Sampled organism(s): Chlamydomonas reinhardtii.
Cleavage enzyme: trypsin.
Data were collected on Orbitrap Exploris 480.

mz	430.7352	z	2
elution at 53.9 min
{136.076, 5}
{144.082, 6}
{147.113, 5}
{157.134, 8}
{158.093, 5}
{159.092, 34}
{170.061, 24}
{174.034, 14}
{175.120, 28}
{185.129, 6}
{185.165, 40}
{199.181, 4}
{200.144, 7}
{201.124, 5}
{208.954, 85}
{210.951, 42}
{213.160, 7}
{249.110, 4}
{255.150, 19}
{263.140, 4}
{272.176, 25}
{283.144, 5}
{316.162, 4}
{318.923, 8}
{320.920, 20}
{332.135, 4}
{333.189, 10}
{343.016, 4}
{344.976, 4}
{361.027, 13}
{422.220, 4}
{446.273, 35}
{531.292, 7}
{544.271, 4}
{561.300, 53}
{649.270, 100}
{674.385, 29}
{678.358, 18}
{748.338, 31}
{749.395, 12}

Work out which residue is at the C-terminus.
Arginine, written R.

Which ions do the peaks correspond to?
561.300: y5; 446.273: y4; 159.092: immonium W; 674.385: y6; 175.120: y1; 272.176: a2; 333.189: y3; 158.093: y1-NH3; 544.271: y5-NH3; 422.220: prec-NH3²⁺; 316.162: y3-NH3

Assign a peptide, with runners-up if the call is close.
1) WLDIGTR (very strong)

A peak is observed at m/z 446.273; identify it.
Peak at m/z 446.273, assigned y4: the last 4 residues (IGTR), charge 1+.

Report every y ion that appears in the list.
y1, y3, y4, y5 and y6.